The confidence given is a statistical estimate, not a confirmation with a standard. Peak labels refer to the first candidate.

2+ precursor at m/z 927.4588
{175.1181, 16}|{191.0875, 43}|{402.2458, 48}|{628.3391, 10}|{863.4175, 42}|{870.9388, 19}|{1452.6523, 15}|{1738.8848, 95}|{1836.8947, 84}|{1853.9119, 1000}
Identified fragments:
- y1 +R, 175.1181
- y3 +VQ, 402.2458
- y11^2, 628.3391
- y16, 1738.8848
- b14, 1452.6523
- parent, 1853.9119
Call: DSTTGHETVVRPGDVQR - 0.90
Formula: C75H124N26O29
Mass error: +0.2 ppm
Backbone bonds with an ion: 4 of 16
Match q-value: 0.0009
Protein match: Quercetin 2,3-dioxygenase (yhhW3, A0ABY3Z6U9)
Taxon: Streptomyces rimosus

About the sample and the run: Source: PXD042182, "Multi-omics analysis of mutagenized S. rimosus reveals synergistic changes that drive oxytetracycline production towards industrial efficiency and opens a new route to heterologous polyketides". Source organism: Streptomyces rimosus subsp. rimosus. Conditions of this sample: material: cells. Proteins were subjected to digestion with trypsin. The mass spectrometer used for acquisition was Q Exactive HF. Peaks come from MaxQuant's processed lists, in which most multiply charged fragments are given as 1+.